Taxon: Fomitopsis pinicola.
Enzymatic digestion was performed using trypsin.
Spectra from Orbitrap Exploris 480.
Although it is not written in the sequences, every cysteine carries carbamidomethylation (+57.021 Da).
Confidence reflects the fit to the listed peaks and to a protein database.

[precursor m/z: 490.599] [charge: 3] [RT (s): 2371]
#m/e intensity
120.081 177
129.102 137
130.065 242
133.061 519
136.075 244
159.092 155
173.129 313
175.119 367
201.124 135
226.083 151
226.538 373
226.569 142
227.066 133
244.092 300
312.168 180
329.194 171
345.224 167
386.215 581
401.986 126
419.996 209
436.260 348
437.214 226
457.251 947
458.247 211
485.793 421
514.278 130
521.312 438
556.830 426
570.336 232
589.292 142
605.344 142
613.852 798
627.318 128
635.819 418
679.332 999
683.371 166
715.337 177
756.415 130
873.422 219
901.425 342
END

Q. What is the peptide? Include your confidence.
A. DQNAAVVQEALRR
Probability correct: 99%

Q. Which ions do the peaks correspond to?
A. 175.12 [y1]; 226.08 [b2-H2O]; 227.07 [b2-NH3]; 244.09 [b2]; 436.26 [y7++]; 485.79 [y8++]; 521.31 [y9++]; 556.83 [y10++]; 605.34 [y11-NH3++]; 613.85 [y11++]
Further peaks fit a co-eluting peptide: LSQDRDWLAGPGR (3+, m/z 490.92): 201.12 [b2]; 329.19 [y3]; 386.22 [y4]; 457.25 [y5]; 570.34 [y6]; 715.34 [b6]; 756.42 [y7]